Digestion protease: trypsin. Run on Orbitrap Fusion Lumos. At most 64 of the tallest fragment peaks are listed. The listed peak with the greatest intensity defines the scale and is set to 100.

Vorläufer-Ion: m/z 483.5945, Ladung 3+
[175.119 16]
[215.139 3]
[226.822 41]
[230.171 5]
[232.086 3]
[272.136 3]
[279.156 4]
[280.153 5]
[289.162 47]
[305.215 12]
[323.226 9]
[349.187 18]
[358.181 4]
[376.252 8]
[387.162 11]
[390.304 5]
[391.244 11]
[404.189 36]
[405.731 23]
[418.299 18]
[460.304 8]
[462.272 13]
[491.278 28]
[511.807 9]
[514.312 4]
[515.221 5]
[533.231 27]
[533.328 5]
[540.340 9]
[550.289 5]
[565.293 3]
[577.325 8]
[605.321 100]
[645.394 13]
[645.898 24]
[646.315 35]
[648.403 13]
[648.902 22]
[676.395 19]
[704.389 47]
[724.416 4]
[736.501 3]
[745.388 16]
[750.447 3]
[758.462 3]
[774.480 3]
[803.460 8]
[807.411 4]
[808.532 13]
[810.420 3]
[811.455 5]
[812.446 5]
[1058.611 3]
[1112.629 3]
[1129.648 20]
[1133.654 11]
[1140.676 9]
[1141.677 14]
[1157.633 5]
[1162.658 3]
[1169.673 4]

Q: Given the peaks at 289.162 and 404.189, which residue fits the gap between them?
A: The peaks are 115.027 apart, matching asparagine (N) with deamidation with residue mass 115.027.

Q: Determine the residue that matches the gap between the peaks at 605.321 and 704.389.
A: The gap amounts to 99.068; the matching residue is valine (V) at residue mass 99.068.

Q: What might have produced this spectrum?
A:
#1 (tmtpro)-ADNVVLEN(deam)GGR | very high, 99%

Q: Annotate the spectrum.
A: y1 (175.119), y3-NH3 (272.136), y3 (289.162), tag ion (305.215), b1 (376.252), y4-NH3 (387.162), y4 (404.189), b2 (491.278), y5-H2O (515.221), y5 (533.231), a3 (577.325), b3 (605.321), y6 (646.315), a4 (676.395), b4 (704.389), y7 (745.388), b5 (803.460)

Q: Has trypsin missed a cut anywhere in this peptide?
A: The peptide contains none.